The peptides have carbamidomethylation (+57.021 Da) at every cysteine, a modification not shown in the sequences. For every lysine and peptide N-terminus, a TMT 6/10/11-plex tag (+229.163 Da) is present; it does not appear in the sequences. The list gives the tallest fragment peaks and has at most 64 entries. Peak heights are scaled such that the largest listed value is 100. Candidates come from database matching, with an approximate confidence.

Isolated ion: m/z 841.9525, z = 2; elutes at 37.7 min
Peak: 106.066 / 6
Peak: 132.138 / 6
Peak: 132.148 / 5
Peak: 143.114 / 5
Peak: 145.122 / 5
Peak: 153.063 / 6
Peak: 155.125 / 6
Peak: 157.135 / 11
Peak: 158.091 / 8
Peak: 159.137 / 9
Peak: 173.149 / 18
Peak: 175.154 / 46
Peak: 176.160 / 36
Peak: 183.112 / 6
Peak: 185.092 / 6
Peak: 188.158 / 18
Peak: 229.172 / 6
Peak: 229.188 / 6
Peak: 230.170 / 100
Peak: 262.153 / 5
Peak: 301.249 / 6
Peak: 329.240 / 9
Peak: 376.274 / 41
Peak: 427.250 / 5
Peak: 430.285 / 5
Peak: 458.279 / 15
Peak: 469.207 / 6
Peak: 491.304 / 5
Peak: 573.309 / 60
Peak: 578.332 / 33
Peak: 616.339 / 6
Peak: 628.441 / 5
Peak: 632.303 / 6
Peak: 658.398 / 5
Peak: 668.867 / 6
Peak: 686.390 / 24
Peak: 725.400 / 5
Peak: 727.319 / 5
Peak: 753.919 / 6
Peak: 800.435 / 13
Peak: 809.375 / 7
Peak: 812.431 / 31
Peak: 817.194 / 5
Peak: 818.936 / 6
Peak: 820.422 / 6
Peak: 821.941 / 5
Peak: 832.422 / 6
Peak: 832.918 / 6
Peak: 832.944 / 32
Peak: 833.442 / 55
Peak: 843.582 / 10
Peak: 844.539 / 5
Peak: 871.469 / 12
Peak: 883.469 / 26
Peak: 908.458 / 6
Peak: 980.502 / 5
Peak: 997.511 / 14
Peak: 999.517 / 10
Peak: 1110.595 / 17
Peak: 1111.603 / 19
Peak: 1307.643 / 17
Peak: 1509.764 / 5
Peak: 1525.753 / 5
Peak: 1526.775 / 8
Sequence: VEDLNASFSDK (confident)
PTMs: only the fixed ones; Precursor error: -1.4 ppm; Backbone bonds with an ion: 10 of 10; Neutral mass: 1681.890 Da
Fragment assignments:
* 376.27 = y1
* 491.30 = y2
* 578.33 = y3
* 725.40 = y4
* 812.43 = y5
* 883.47 = y6
* 997.51 = y7
* 1110.60 = y8
* 329.24 = b1
* 458.28 = b2
* 573.31 = b3
* 686.39 = b4
* 800.44 = b5
* 871.47 = b6
* 430.29 = a2
* 658.40 = a4
* 832.94 = p-H2O++
* 833.44 = p-NH3++
* 230.17 = whole tag
* 1111.60 = y8 isotope

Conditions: Experimental condition: organism: Haematococcus pluvialis; material: extracellular vesicles from culture medium; treatment: high light (350 µmol/m2/s) and sodium acetate (45 mM) stress; extract: exosome protein extraction kit, tryptic peptides; method: TMT labelling, HPLC fractionation, LC-MS/MS. The protease used was trypsin.